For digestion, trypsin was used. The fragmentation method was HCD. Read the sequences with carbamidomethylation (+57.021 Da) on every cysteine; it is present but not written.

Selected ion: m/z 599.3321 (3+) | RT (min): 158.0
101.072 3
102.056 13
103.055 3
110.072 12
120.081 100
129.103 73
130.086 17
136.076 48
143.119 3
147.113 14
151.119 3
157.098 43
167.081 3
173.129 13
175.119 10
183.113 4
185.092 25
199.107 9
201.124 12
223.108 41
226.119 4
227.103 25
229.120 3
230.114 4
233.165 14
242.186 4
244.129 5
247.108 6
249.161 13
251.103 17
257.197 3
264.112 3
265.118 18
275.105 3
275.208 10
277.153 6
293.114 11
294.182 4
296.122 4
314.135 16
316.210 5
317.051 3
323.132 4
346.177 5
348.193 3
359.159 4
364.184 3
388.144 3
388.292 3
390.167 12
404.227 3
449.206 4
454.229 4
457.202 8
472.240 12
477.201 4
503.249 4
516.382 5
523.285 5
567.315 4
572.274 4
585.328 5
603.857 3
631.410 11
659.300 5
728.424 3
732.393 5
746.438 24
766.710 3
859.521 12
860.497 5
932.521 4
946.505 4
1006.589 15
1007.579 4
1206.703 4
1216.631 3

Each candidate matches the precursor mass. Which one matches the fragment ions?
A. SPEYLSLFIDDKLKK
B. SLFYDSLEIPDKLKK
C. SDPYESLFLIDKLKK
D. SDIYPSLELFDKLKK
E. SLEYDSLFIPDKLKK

Answer A: SPEYLSLFIDDKLKK. b and y ions with a match: 14 for A, 8 for B, 6 for C, 6 for D and 7 for E.

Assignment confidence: firm, 99%
Annotation:
147.113: y1
275.208: y2
388.292: y3
516.382: y4
631.410: y5
316.210: y5 2+
746.438: y6
859.521: y7
1006.589: y8
1206.703: y10
603.857: y10 2+
185.092: b2
314.135: b3
477.201: b4
129.103: y1-H2O
130.086: y1-NH3
257.197: y2-H2O
728.424: y6-H2O
167.081: b2-H2O
296.122: b3-H2O
572.274: b5-H2O
659.300: b6-H2O
157.098: a2
449.206: a4
173.129: int LS-CO
183.113: int LS-H2O
199.107: int PE-CO
201.124: int LS
227.103: int PE
229.120: int ID
242.186: int KL
244.129: int DK
249.161: int YL-CO
265.118: int EY-CO
275.105: int EY-H2O
277.153: int YL
293.114: int EY
346.177: int YLS-H2O
348.193: int SLF
364.184: int YLS
390.167: int PEY
472.240: int IDDK
503.249: int PEYL
102.056: imm(E)
120.081: imm(F)
136.076: imm(Y)